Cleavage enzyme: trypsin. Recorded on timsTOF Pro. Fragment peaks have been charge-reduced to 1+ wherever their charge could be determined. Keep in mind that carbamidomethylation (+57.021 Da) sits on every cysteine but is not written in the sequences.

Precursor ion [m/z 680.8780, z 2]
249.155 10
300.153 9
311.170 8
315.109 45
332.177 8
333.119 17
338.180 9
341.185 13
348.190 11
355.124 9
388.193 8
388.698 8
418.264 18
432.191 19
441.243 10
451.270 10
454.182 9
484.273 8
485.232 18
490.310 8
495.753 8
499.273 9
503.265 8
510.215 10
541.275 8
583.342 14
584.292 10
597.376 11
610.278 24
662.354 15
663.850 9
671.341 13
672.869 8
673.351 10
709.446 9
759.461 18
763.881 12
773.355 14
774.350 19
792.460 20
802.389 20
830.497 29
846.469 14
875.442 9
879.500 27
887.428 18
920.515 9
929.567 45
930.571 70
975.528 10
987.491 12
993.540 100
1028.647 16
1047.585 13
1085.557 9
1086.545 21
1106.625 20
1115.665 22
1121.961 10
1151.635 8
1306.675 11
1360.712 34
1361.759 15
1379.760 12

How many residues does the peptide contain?
It has 13 residues.

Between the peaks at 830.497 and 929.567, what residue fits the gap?
Difference 99.070, in line with valine (V) (residue mass 99.068).

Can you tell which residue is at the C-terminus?
Lysine, symbol K.

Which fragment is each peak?
y4: 418.264
y7: 759.461
y8: 830.497
y9: 929.567
y11: 1115.665
b3: 333.119
b4: 432.191
b3-H2O: 315.109
b6-H2O: 584.292
internal ALD: 300.153

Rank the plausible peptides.
MNSVVALDLAISK (0.99)

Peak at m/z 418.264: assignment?
The peak at m/z 418.264 belongs to y4, i.e. the last 4 residues (AISK), charge 1+.

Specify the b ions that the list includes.
b3 and b4.

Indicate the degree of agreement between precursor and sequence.
By calculation the m/z is 680.8789, which means an error of -1.3 ppm.